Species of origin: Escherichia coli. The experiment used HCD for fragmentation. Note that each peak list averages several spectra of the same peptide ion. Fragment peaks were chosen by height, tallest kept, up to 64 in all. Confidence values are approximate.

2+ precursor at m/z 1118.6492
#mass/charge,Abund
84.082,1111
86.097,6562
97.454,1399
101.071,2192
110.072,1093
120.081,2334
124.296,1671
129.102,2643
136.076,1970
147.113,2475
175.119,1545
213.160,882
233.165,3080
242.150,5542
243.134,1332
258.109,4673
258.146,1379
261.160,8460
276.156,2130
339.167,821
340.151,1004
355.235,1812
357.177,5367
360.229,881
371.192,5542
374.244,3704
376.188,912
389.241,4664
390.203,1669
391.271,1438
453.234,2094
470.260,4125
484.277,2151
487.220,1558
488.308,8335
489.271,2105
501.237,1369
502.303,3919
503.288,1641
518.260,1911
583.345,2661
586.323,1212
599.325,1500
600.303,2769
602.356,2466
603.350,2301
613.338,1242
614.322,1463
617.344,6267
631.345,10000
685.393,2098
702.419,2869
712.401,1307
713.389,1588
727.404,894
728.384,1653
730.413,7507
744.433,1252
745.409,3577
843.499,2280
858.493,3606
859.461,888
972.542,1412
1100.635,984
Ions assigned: {"84.08": "imm. K-17", "86.10": "imm. L/I", "129.10": "y1-18", "147.11": "y1", "242.15": "b3", "258.15": "y2-18", "276.16": "y2", "355.24": "b4", "583.35": "b6", "602.36": "y5"}
Best match: GLALLDLIEEGNLGLIRAVEK - fairly high, 85%
Mods: none | Theoretical neutral mass: 2235.2838 Da | Share of listed intensity explained: 17% | Backbone bonds with an ion: 6 of 20 | Taxon: Escherichia coli | Order not fixed by the main ion series: G1-A3, L5-D6, L7-I16, R17-V19